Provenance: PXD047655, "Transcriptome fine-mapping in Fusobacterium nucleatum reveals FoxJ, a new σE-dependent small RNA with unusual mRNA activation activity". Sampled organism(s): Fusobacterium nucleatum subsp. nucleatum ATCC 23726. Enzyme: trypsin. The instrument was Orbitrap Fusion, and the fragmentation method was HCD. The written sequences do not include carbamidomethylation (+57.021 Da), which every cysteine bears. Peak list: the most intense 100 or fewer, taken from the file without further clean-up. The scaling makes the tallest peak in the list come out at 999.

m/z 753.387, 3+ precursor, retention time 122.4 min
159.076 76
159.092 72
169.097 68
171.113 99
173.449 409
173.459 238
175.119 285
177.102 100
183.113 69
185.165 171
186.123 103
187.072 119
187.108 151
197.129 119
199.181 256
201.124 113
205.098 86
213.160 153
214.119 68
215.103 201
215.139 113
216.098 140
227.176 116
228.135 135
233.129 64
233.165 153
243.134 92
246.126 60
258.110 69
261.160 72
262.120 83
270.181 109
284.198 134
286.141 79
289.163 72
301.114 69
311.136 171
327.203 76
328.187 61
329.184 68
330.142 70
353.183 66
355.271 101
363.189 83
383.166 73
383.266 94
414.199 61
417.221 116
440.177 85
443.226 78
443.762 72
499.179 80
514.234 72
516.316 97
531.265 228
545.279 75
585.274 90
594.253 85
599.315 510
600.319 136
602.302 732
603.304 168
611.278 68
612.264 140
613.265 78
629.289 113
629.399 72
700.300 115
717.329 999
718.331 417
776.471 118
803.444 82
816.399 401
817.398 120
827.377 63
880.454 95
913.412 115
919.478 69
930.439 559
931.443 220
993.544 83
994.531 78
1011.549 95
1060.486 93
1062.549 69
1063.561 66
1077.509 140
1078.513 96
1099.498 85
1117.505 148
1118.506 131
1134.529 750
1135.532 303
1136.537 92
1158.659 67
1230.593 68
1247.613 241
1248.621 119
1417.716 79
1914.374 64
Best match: GENTNIVLGIIGFNVDANQNR
Assignment confidence: 0.99
PTMs: none
Share of listed intensity explained: 72%
Bond coverage: 15 of 20
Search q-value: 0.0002
Order not shown by the fragments: G1-E2, T4-I6, V7-L8, G9-I10
Assigned peaks: 717.33 is y6, 1134.53 is y10, 602.30 is y5, 930.44 is y8, 718.33 is y6 isotope, 816.40 is y7, 1135.53 is y10 isotope, 175.12 is y1, 199.18 is int(II-CO), 1247.61 is y11, 531.27 is y4, 931.44 is y8 isotope, 215.10 is int(VD), 185.17 is int(IV-CO), 603.30 is y5 isotope, 213.16 is int(IV), 187.11 is int(VD-CO), 1117.51 is y10-NH3, 216.10 is int(NT), 1077.51 is y9, 612.26 is b6-NH3, 228.14 is int(NI), 284.20 is int(LGI), 1118.51 is y10-NH3 isotope, 817.40 is y7 isotope, 1248.62 is y11 isotope, 187.07 is b2, 417.22 is y3, 227.18 is int(II), 913.41 is y8-NH3, 700.30 is y6-NH3, 629.29 is b6, 270.18 is int(VLG), 186.12 is int(NV-CO), 177.10 is int(GF-CO), 171.11 is int(LG), 1078.51 is y9 isotope, 880.45 is b9-H2O, 1011.55 is b10, 383.27 is int(IVLG), 1060.49 is y9-NH3, 1136.54 is y10 2nd isotope, 585.27 is y5-NH3, 205.10 is int(GF), 262.12 is int(FN), 993.54 is b10-H2O, 499.18 is b5-NH3, 1417.72 is y13, 286.14 is int(VDA), 443.23 is int(NTNI), 613.27 is b6-NH3 isotope, 994.53 is b10-NH3, 327.20 is int(NIV), 159.08 is a2, 289.16 is y2, 514.23 is y4-NH3, 330.14 is int(NTN), 301.11 is b3, 214.12 is int(NV), 611.28 is b6-H2O, 1230.59 is y11-NH3, 329.18 is int(TNI)